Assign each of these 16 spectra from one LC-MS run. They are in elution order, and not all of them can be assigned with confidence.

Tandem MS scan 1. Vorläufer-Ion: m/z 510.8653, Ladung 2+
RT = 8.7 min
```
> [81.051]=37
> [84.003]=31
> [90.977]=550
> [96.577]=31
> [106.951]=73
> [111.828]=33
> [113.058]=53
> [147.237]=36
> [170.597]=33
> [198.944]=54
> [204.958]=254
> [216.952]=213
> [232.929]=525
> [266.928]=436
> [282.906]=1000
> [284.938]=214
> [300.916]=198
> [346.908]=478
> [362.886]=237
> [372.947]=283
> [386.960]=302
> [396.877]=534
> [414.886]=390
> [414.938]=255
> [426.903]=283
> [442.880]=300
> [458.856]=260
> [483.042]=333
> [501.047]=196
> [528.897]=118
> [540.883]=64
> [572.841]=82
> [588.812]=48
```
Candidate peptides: unknown

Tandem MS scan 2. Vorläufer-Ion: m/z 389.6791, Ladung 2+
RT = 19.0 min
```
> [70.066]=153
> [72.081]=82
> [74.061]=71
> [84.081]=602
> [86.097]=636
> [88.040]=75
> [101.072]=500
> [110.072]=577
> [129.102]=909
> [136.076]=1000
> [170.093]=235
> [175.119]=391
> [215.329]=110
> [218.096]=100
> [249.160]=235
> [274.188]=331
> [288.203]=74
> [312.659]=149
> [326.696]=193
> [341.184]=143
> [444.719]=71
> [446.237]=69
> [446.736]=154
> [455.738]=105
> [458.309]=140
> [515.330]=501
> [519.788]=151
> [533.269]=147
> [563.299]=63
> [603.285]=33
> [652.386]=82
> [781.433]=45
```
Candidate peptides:
  NMSGDVR: moderate, 80%
Marked peaks:
```
> [70.066]=153 "unassigned"
> [72.081]=82 "imm(V)"
> [74.061]=71 "unassigned"
> [84.081]=602 "unassigned"
> [86.097]=636 "unassigned"
> [88.040]=75 "imm(D)"
> [101.072]=500 "unassigned"
> [110.072]=577 "unassigned"
> [129.102]=909 "unassigned"
> [136.076]=1000 "unassigned"
> [170.093]=235 "unassigned"
> [175.119]=391 "y1"
> [215.329]=110 "unassigned"
> [218.096]=100 "a2"
> [249.160]=235 "unassigned"
> [274.188]=331 "y2"
> [288.203]=74 "unassigned"
> [312.659]=149 "unassigned"
> [326.696]=193 "unassigned"
> [341.184]=143 "unassigned"
> [444.719]=71 "unassigned"
> [446.237]=69 "y4"
> [446.736]=154 "unassigned"
> [455.738]=105 "unassigned"
> [458.309]=140 "unassigned"
> [515.330]=501 "unassigned"
> [519.788]=151 "unassigned"
> [533.269]=147 "y5"
> [563.299]=63 "unassigned"
> [603.285]=33 "unassigned"
> [652.386]=82 "unassigned"
> [781.433]=45 "unassigned"
```
Probably co-isolated: GAKEEHGGLIR (3+, m/z 389.55): y2 288.20, y4 458.31, y5 515.33, y6 652.39, y7 781.43

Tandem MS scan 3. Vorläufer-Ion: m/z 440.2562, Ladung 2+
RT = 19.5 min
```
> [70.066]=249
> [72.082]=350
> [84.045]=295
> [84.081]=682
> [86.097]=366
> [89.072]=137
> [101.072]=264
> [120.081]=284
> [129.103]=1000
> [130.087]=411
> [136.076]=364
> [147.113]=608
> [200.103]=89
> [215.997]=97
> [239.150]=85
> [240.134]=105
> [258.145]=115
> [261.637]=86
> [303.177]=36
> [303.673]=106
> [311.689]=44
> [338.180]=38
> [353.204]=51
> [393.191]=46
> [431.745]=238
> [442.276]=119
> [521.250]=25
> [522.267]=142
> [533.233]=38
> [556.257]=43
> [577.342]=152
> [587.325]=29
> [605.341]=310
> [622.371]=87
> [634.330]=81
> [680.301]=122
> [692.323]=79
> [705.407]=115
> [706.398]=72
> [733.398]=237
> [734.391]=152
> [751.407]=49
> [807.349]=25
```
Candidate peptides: unknown

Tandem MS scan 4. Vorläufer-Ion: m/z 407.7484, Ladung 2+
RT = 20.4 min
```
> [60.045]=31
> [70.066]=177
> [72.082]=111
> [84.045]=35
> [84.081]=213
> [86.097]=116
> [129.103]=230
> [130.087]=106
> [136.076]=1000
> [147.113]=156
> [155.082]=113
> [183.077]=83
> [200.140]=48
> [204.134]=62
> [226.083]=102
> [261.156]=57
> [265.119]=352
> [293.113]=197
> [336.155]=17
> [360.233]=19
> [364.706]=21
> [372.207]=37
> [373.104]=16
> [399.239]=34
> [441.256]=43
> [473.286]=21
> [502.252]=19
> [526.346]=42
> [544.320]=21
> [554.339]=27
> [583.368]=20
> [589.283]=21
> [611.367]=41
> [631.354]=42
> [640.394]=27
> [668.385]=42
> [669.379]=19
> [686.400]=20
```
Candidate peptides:
  RLGGGLGGK: moderate, 75%
Marked peaks:
```
> [60.045]=31 "unassigned"
> [70.066]=177 "unassigned"
> [72.082]=111 "unassigned"
> [84.045]=35 "unassigned"
> [84.081]=213 "imm(K-NH3)"
> [86.097]=116 "imm(L/I)"
> [129.103]=230 "y1-H2O"
> [130.087]=106 "y1-NH3"
> [136.076]=1000 "unassigned"
> [147.113]=156 "y1"
> [155.082]=113 "unassigned"
> [183.077]=83 "unassigned"
> [200.140]=48 "unassigned"
> [204.134]=62 "y2"
> [226.083]=102 "unassigned"
> [261.156]=57 "y3"
> [265.119]=352 "unassigned"
> [293.113]=197 "unassigned"
> [336.155]=17 "unassigned"
> [360.233]=19 "unassigned"
> [364.706]=21 "unassigned"
> [372.207]=37 "unassigned"
> [373.104]=16 "unassigned"
> [399.239]=34 "p-NH3 2+"
> [441.256]=43 "b5"
> [473.286]=21 "unassigned"
> [502.252]=19 "unassigned"
> [526.346]=42 "a6"
> [544.320]=21 "unassigned"
> [554.339]=27 "b6"
> [583.368]=20 "a7"
> [589.283]=21 "unassigned"
> [611.367]=41 "b7"
> [631.354]=42 "unassigned"
> [640.394]=27 "a8"
> [668.385]=42 "b8"
> [669.379]=19 "unassigned"
> [686.400]=20 "unassigned"
```

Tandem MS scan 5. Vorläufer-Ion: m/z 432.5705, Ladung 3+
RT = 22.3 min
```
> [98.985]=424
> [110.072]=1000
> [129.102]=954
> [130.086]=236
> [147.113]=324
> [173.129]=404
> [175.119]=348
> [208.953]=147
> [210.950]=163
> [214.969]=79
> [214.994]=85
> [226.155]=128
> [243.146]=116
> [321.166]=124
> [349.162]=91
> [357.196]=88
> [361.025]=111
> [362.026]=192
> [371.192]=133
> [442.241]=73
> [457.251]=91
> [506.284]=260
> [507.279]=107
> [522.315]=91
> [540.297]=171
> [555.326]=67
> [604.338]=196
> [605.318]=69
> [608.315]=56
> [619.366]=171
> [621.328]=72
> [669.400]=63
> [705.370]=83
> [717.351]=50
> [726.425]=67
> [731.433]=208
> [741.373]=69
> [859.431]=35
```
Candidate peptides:
  SRNVFHIASHK: high, 90%
Modified residues: none; Share of listed intensity explained: 41%; Protein's organism: Mus musculus
Marked peaks:
```
> [98.985]=424 "unassigned"
> [110.072]=1000 "imm(H)"
> [129.102]=954 "y1-H2O"
> [130.086]=236 "y1-NH3"
> [147.113]=324 "y1"
> [173.129]=404 "unassigned"
> [175.119]=348 "unassigned"
> [208.953]=147 "unassigned"
> [210.950]=163 "unassigned"
> [214.969]=79 "unassigned"
> [214.994]=85 "unassigned"
> [226.155]=128 "unassigned"
> [243.146]=116 "unassigned"
> [321.166]=124 "unassigned"
> [349.162]=91 "unassigned"
> [357.196]=88 "unassigned"
> [361.025]=111 "unassigned"
> [362.026]=192 "unassigned"
> [371.192]=133 "b6 2+"
> [442.241]=73 "y4"
> [457.251]=91 "b4"
> [506.284]=260 "unassigned"
> [507.279]=107 "unassigned"
> [522.315]=91 "unassigned"
> [540.297]=171 "unassigned"
> [555.326]=67 "y5"
> [604.338]=196 "unassigned"
> [605.318]=69 "unassigned"
> [608.315]=56 "unassigned"
> [619.366]=171 "unassigned"
> [621.328]=72 "unassigned"
> [669.400]=63 "unassigned"
> [705.370]=83 "unassigned"
> [717.351]=50 "unassigned"
> [726.425]=67 "unassigned"
> [731.433]=208 "unassigned"
> [741.373]=69 "b6"
> [859.431]=35 "unassigned"
```

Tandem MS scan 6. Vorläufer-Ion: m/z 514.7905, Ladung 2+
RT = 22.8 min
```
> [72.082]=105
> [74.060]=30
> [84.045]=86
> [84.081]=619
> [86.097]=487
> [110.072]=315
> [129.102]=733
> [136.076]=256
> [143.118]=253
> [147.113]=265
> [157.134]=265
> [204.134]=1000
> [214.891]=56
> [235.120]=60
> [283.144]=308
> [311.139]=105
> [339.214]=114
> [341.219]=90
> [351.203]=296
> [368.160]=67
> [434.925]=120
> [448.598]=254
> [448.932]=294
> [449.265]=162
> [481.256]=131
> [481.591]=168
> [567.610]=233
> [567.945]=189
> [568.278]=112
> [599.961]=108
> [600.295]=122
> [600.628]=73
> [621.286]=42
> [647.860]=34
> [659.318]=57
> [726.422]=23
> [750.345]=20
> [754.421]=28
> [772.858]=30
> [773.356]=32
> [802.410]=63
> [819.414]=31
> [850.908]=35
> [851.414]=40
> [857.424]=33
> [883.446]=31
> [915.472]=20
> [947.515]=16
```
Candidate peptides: no confident match

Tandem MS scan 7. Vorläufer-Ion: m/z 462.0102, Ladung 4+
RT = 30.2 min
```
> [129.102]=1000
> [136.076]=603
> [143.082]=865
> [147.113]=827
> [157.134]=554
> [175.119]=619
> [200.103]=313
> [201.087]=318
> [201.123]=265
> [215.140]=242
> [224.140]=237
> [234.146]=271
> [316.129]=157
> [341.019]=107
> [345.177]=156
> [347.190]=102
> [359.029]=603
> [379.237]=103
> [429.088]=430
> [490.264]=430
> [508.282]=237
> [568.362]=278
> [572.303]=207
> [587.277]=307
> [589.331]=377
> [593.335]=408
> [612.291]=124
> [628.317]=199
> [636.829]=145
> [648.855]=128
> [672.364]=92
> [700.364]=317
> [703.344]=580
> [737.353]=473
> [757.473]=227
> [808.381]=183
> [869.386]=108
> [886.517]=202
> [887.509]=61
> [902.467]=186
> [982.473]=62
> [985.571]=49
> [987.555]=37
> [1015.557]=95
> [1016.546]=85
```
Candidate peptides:
  RKPSSTTSGLIQVASNAK: high, 90%
Modified residues: none; Share of listed intensity explained: 30%; Protein's organism: Mus musculus
Marked peaks:
```
> [129.102]=1000 "y1-H2O"
> [136.076]=603 "unassigned"
> [143.082]=865 "unassigned"
> [147.113]=827 "y1"
> [157.134]=554 "unassigned"
> [175.119]=619 "unassigned"
> [200.103]=313 "unassigned"
> [201.087]=318 "unassigned"
> [201.123]=265 "y2-NH3"
> [215.140]=242 "unassigned"
> [224.140]=237 "unassigned"
> [234.146]=271 "unassigned"
> [316.129]=157 "unassigned"
> [341.019]=107 "unassigned"
> [345.177]=156 "unassigned"
> [347.190]=102 "unassigned"
> [359.029]=603 "unassigned"
> [379.237]=103 "unassigned"
> [429.088]=430 "unassigned"
> [490.264]=430 "y5"
> [508.282]=237 "b10 2+"
> [568.362]=278 "unassigned"
> [572.303]=207 "y6-NH3"
> [587.277]=307 "unassigned"
> [589.331]=377 "y6"
> [593.335]=408 "unassigned"
> [612.291]=124 "unassigned"
> [628.317]=199 "unassigned"
> [636.829]=145 "unassigned"
> [648.855]=128 "unassigned"
> [672.364]=92 "unassigned"
> [700.364]=317 "y7-NH3"
> [703.344]=580 "unassigned"
> [737.353]=473 "unassigned"
> [757.473]=227 "unassigned"
> [808.381]=183 "unassigned"
> [869.386]=108 "unassigned"
> [886.517]=202 "unassigned"
> [887.509]=61 "unassigned"
> [902.467]=186 "b9"
> [982.473]=62 "unassigned"
> [985.571]=49 "unassigned"
> [987.555]=37 "a10"
> [1015.557]=95 "b10"
> [1016.546]=85 "unassigned"
```

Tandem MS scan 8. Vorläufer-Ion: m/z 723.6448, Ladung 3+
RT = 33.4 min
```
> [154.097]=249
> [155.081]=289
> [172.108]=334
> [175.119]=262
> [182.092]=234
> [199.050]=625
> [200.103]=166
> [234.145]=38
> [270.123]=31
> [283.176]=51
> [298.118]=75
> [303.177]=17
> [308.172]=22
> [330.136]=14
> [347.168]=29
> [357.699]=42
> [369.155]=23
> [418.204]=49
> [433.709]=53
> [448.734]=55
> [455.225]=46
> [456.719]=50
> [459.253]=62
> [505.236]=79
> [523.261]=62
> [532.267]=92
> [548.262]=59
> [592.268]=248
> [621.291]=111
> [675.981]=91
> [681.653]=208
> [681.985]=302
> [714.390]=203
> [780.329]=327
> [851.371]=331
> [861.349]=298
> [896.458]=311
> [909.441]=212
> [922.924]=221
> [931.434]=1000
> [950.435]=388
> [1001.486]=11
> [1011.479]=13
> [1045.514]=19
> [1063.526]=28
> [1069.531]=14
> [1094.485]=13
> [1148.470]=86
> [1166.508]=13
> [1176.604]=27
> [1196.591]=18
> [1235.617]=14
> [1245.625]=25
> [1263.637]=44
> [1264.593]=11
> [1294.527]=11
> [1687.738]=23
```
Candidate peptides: unknown

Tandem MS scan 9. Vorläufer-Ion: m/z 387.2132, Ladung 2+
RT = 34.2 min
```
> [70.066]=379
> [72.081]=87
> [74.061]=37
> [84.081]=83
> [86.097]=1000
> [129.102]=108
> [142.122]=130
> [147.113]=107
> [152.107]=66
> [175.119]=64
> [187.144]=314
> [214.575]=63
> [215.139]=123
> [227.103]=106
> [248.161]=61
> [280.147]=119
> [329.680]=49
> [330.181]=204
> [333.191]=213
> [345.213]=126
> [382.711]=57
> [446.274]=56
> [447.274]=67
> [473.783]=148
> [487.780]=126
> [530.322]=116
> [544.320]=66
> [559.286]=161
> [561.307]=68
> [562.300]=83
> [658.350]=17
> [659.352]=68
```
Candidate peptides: no confident match

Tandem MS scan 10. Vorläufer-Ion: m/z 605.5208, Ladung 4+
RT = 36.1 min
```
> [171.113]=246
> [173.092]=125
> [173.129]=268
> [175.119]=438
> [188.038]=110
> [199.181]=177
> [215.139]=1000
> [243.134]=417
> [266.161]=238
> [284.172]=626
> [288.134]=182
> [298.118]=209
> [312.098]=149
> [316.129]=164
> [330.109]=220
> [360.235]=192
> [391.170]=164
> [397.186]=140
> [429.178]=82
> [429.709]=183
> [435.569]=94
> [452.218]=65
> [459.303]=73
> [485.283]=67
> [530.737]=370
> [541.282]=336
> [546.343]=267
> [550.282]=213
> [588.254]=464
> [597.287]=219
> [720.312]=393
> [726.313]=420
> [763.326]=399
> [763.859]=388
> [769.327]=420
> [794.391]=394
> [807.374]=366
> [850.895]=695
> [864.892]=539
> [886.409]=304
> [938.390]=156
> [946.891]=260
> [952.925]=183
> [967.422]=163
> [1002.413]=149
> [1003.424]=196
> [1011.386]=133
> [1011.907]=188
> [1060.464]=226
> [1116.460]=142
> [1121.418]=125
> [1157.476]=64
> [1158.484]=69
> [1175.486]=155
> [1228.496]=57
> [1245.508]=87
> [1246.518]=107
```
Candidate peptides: no confident match

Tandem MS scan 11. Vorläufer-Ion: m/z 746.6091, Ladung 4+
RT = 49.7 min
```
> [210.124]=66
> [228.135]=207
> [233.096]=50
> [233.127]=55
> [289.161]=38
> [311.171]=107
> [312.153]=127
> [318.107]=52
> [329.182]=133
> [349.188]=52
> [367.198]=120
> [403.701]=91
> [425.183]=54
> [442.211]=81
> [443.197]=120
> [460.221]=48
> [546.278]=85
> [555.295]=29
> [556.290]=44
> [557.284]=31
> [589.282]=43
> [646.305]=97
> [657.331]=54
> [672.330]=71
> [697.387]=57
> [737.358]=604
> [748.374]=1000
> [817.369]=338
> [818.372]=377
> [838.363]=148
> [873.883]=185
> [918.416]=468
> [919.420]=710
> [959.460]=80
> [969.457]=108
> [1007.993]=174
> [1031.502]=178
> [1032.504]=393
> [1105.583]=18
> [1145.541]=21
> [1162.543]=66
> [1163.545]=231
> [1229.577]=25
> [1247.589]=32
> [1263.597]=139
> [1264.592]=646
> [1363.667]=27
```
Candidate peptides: unknown
Several fragments fit a peptide of similar m/z: QVTMLTGNGGGWNR (2+, m/z 745.86): b2 228.14, y2 289.16, b3 329.18, b4 460.22, y5 589.28, y6 646.31, y8 817.37, y9 918.42, b10 959.46, y10 1031.50, y11 1162.54, y12 1263.60

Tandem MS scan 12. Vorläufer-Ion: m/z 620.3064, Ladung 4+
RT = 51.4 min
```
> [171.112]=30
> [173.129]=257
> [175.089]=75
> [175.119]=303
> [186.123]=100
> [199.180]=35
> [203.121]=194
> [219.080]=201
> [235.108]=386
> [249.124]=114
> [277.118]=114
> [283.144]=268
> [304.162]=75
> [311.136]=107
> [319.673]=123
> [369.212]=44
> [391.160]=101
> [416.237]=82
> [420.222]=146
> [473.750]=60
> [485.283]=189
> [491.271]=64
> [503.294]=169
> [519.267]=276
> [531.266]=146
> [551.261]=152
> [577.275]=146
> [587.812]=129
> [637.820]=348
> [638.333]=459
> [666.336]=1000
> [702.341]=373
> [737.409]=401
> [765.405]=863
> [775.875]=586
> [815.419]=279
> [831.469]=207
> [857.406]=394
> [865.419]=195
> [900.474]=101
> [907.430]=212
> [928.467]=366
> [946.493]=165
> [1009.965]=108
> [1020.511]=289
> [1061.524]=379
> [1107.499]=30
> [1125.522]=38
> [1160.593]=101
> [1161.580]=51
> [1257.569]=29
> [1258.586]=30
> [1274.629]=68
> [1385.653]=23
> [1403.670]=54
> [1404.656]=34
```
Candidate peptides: no reliable match

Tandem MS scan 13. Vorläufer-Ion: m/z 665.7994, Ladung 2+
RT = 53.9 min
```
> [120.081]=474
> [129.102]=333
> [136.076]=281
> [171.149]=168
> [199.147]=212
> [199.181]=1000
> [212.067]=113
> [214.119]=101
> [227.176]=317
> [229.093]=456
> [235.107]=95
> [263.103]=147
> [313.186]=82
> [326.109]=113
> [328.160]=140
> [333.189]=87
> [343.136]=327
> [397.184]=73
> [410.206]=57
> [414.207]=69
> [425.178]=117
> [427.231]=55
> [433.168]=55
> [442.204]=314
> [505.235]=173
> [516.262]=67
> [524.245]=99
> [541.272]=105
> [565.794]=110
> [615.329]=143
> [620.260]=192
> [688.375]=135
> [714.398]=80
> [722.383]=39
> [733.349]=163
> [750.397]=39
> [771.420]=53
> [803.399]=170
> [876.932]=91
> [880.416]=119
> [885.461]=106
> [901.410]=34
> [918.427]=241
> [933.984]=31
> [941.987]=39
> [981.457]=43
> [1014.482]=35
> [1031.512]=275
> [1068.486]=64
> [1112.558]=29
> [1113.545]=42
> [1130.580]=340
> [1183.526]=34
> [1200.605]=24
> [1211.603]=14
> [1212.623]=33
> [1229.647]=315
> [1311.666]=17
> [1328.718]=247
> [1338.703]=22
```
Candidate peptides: no peptide assigned

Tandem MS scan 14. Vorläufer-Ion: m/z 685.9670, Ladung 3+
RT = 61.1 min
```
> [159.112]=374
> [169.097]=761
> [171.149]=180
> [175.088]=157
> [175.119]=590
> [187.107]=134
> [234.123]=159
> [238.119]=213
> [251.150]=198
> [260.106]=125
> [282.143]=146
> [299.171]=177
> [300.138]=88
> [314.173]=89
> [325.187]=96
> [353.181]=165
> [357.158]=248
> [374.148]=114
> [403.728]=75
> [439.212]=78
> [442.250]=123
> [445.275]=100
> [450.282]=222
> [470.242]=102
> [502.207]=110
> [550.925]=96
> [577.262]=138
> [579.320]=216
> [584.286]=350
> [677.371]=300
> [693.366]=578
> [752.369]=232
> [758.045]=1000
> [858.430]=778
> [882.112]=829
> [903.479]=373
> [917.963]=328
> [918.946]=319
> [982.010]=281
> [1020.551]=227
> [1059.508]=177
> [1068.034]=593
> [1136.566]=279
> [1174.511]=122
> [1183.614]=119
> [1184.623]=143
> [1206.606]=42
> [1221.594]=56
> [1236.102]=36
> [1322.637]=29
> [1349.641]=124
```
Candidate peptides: none found

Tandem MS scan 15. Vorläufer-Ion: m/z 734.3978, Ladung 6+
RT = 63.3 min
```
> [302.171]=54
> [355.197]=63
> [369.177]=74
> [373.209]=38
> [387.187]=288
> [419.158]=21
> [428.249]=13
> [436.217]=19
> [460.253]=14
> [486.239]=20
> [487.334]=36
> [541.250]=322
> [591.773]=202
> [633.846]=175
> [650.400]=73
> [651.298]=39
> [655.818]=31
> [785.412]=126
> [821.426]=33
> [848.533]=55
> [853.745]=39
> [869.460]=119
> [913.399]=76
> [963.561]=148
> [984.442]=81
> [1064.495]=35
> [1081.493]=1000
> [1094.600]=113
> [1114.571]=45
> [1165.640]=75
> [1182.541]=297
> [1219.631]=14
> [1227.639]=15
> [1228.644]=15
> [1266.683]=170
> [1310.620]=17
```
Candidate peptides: none found
Several fragments fit a peptide of similar m/z: TVTAMDVVYALKR (2+, m/z 733.91): b3 302.17, b4 373.21, y4 487.33, y5 650.40, y7 848.53, y8 963.56, y9 1094.60, y10 1165.64, y11 1266.68

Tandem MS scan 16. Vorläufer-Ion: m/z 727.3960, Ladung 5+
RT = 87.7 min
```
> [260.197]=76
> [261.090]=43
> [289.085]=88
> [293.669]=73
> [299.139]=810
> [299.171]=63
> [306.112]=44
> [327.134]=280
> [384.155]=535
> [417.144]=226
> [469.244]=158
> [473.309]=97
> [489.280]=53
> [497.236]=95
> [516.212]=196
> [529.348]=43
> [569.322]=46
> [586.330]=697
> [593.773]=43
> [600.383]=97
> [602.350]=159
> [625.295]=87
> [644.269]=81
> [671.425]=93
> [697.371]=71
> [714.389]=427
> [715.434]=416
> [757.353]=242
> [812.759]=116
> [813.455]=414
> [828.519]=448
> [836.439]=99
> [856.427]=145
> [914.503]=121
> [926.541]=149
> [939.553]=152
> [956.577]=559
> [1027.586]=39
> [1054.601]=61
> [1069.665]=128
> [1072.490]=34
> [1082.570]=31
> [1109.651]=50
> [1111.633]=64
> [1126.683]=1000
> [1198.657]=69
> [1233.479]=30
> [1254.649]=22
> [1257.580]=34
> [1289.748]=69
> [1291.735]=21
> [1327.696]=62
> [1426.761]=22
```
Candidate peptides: no reliable match
Several fragments fit a peptide of similar m/z: YYGLQILENVIK (2+, m/z 726.91): y2 260.20, b2 327.13, b3 384.16, y4 473.31, b4 497.24, y5 602.35, b5 625.30, y6 715.43, y7 828.52, y8 956.58, y9 1069.67, y10 1126.68, y11 1289.75

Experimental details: The sample derives from Mus musculus. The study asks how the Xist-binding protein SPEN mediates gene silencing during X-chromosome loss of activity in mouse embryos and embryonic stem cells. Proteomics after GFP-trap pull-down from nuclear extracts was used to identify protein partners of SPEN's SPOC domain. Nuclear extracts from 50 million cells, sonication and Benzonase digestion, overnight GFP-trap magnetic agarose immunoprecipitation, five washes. Sample conditions: material: nuclear extract; extract: GFP-trap immunoprecipitate. Digestion was done with trypsin. Instrument: Q Exactive HF-X; fragmentation: HCD.